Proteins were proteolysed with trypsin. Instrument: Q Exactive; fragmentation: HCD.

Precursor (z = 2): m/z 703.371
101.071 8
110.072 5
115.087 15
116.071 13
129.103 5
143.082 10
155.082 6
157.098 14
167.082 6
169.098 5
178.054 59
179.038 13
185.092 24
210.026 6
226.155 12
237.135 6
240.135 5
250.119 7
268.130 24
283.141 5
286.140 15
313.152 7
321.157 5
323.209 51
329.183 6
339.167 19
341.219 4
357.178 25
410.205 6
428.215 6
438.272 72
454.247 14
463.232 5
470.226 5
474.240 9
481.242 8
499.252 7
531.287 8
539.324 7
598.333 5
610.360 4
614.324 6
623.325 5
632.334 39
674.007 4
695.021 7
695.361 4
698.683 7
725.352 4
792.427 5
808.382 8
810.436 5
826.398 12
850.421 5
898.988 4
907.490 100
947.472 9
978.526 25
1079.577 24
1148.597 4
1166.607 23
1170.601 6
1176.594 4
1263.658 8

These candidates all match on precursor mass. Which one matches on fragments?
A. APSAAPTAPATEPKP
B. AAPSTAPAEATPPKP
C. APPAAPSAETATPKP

Option B: AAPSTAPAEATPPKP.

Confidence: 99%
Identified fragments:
115.087,a2
116.071,y1
143.082,b2
157.098,internal PS-CO
167.082,internal PS-H2O
169.098,internal AP
185.092,internal PS
226.155,y2-H2O
240.135,b3
268.130,internal PST-H2O
286.140,internal PST
323.209,y3-H2O
341.219,y3
357.178,internal APST
410.205,b5-H2O
428.215,b5
438.272,y4
454.247,y9^2
470.226,internal PAEAT
481.242,b6-H2O
499.252,b6
531.287,y11-H2O^2
539.324,y5
610.360,y6
623.325,y13-H2O^2
632.334,y13^2
792.427,y8-H2O
810.436,y8
907.490,y9
978.526,y10
1079.577,y11
1148.597,y12-H2O
1166.607,y12
1263.658,y13